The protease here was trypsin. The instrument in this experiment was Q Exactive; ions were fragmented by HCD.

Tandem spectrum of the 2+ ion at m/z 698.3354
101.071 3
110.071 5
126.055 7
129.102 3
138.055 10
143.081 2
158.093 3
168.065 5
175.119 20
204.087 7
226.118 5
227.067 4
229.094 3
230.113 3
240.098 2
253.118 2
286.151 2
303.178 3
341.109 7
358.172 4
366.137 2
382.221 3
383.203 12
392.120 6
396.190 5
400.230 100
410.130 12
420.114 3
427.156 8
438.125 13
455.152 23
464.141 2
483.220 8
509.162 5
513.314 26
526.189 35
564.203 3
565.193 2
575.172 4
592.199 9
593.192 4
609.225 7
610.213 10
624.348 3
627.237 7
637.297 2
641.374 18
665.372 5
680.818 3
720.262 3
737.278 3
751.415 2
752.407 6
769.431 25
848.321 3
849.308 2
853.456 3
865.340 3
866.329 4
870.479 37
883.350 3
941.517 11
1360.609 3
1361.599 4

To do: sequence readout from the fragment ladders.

The precursor sits at m/z 698.3354 with charge 2+, so the neutral mass is 1394.656 Da.

y series read C-terminus first; origin at water plus a proton (19.018):
y1 175.119: +156.101 = R
y2 303.178: +128.059 = Q
y3 400.230: +97.052 = P
y4 513.314: +113.084 = L/I
y5 641.374: +128.060 = Q
y6 769.431: +128.057 = Q
y7 870.479: +101.048 = T
y8 941.517: +71.038 = A
Interval from the last y ion to the full peptide (MH+): 454.15 = an unread stretch

The b series is read from the N-terminus and starts from a proton (1.007):
b(n) 227.067: +226.060 = an unread stretch
b(n) 341.109: +114.042 = N
b(n) 455.152: +114.043 = N
b(n) 526.189: +71.037 = A
b(n) 627.237: +101.048 = T
b(n) 883.350: +256.113 = perhaps Q + Q

Sequence with mass gaps: <226.060>NNATQQLPQR. Mass does not tell L from I, so L stands for either.

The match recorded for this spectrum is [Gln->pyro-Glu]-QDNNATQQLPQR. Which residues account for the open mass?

226.060 Da is [Gln->pyro-Glu]-QD, whose residues add up to 226.059.
Total: 1394.654 Da calculated, 1394.656 Da from the precursor.

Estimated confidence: 99%
Assignments: 175.119: y1 | 303.178: y2 | 400.230: y3 | 513.314: y4 | 641.374: y5 | 769.431: y6 | 870.479: y7 | 941.517: y8 | 227.067: b2 | 341.109: b3 | 455.152: b4 | 526.189: b5 | 627.237: b6 | 883.350: b8 | 158.093: y1-NH3 | 286.151: y2-NH3 | 382.221: y3-H2O | 383.203: y3-NH3 | 624.348: y5-NH3 | 752.407: y6-NH3 | 853.456: y7-NH3 | 438.125: b4-NH3 | 509.162: b5-NH3 | 609.225: b6-H2O | 610.213: b6-NH3 | 737.278: b7-H2O | 865.340: b8-H2O | 866.329: b8-NH3 | 427.156: a4 | 226.118: internal-PQ | 229.094: internal-NN | 230.113: internal-TQ | 358.172: internal-TQQ | 101.071: imm Q